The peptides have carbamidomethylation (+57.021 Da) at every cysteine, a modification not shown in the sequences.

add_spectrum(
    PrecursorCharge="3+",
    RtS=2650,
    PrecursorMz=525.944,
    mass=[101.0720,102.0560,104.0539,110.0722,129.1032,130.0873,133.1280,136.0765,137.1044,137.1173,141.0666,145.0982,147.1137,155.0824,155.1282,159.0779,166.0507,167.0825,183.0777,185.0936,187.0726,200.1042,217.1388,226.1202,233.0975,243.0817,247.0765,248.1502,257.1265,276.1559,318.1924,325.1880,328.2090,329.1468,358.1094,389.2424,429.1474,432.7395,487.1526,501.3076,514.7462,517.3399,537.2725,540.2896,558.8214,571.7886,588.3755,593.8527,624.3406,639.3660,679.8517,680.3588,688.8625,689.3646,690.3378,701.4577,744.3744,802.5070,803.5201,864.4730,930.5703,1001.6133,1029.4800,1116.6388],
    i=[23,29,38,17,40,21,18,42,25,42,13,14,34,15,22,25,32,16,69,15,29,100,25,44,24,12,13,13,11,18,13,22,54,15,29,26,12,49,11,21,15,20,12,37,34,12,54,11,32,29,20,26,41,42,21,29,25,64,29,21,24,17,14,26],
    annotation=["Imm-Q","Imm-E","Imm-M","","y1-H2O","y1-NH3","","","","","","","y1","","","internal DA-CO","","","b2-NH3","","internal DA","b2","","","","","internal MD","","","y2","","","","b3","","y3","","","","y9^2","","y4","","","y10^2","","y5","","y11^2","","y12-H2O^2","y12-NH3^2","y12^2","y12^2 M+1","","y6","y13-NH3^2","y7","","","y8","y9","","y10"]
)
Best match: AQEMDAQTIAKLEK
Posterior probability: 99%
Modified residues: none

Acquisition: Source organism: Homo sapiens. Digestion was done with trypsin. The peptide ions were fragmented by HCD.